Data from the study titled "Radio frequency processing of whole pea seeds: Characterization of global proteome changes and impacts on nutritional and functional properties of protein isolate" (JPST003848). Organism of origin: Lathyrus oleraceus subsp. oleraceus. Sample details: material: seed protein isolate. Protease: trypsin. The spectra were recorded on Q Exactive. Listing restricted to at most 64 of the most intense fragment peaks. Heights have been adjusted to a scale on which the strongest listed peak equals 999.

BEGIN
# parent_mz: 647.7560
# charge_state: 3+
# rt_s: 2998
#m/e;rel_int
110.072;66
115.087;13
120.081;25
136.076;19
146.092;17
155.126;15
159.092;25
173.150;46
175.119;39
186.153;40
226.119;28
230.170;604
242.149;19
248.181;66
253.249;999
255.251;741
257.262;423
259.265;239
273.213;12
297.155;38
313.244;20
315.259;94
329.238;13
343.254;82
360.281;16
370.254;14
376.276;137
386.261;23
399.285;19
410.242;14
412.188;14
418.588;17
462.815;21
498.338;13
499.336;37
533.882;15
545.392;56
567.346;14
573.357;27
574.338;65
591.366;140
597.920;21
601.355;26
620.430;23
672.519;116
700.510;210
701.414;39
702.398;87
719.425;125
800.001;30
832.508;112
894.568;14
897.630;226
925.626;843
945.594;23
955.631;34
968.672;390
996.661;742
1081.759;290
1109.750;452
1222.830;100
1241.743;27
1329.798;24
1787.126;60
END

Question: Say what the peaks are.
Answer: 376.276 (y1 +K[+229.1629]) | 591.366 (y3 +QS) | 719.425 (y4 +Q) | 832.508 (y5 +L) | 945.594 (y6 +L) | 1241.743 (y9 +PQA) | 800.001 (y10^2 +K[+229.1629]) | 343.254 (b1 +[+229.1629]-I) | 700.510 (b2 +K[+229.1629]) | 399.285 (b3^2 +P) | 925.626 (b4 +Q) | 996.661 (b5 +A) | 1109.750 (b6 +L) | 1222.830 (b7 +L) | 573.357 (y3-H2O) | 574.338 (y3-NH3) | 701.414 (y4-H2O) | 702.398 (y4-NH3) | 315.259 (a1) | 672.519 (a2) | 897.630 (a4) | 968.672 (a5) | 226.119 (int. PQ) | 242.149 (int. LQ) | 297.155 (int. PQA) | 410.242 (int. PQAL) | 230.170 (cleaved tag)

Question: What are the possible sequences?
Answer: [+229.1629]-IK[+229.1629]PQALLQQSK[+229.1629]
Confidence in the match: high

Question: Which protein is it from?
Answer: Peptidyl-prolyl cis-trans isomerase (KIW84_064893, A0A9D5A9N6, Pisum sativum), residues 4 to 14.

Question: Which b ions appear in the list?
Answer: b1, b2, b3, b4, b5, b6 and b7.